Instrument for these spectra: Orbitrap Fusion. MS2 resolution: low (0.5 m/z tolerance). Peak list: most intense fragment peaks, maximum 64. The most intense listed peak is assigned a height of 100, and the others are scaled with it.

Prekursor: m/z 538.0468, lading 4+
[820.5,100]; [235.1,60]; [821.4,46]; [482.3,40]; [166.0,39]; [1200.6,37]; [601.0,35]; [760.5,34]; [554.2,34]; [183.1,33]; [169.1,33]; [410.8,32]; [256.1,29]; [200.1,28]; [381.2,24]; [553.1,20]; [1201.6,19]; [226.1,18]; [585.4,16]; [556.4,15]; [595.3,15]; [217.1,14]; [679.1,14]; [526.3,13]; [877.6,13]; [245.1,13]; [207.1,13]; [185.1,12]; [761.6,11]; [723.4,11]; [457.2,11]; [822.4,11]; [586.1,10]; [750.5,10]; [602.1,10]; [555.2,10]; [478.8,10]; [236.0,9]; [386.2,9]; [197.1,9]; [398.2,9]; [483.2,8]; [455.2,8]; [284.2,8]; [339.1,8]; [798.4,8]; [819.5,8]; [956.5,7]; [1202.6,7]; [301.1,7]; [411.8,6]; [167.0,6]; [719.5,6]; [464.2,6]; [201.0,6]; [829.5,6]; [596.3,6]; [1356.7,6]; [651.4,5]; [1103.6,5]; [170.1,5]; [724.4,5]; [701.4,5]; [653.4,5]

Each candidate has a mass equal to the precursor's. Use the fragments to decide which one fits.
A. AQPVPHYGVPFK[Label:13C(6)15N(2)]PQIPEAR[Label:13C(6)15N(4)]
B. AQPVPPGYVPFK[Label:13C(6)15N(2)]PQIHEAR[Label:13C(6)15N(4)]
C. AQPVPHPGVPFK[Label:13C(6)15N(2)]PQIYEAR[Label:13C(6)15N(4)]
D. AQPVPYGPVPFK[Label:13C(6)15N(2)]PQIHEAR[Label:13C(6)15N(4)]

A.

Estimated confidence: 0.99
Identified fragments: 183.1: b2-NH3, 185.1: y1, 200.1: b2, 256.1: y2, 410.8: y7 2+, 464.2: y4-H2O, 478.8: y8 2+, 482.3: y4, 483.2: y4 M+1, 553.1: y14 3+, 585.4: y15 3+, 595.3: y5, 596.3: y5 M+1, 601.0: y10 2+, 679.1: y12 2+, 723.4: y6, 724.4: y6 M+1, 760.5: y13 2+, 820.5: y7, 821.4: y7 M+1, 877.6: y15 2+, 956.5: y8, 1103.6: y9, 1200.6: y10, 1201.6: y10 M+1, 1356.7: y12